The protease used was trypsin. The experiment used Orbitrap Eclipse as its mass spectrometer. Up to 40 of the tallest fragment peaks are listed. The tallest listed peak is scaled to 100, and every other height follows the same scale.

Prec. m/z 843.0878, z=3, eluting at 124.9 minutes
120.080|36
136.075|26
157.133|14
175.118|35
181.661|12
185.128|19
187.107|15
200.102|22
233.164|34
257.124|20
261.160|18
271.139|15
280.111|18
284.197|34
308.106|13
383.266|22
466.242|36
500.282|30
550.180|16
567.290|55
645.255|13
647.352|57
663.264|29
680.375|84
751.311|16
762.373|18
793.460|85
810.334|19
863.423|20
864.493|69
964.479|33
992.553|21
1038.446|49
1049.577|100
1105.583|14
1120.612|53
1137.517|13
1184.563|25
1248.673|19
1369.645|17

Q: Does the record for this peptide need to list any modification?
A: Negative.

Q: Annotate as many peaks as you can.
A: 175.118: y(1) | 466.242: y(4) | 567.290: y(5) | 680.375: y(6) | 793.460: y(7) | 864.493: y(8) | 992.553: y(9) | 1049.577: y(10) | 1120.612: y(11) | 1248.673: y(12) | 261.160: b(2) | 663.264: b(6) | 810.334: b(7) | 1038.446: b(9) | 1137.517: b(10) | 645.255: b(6)-H2O | 233.164: a(2) | 157.133: AI-CO internal | 185.128: AI internal | 200.102: AQ internal | 257.124: QAG internal | 271.139: AAQ internal | 120.080: imm(F) | 136.075: imm(Y)

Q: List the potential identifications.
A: IFDDGDFLDVAAQAGQAIITGYAR
ID confidence: confident
Probable second peptide in the scan: C(+57.02)FASDVAM(+15.99)EVTTDAVQLFGGAGYTTDFPVER [z=4] - 308.106: b(2) | 500.282: y(4) | 647.352: y(5) | 751.311: b(7) | 863.423: y(7) | 964.479: y(8) | 1184.563: y(10) | 1369.645: y(13)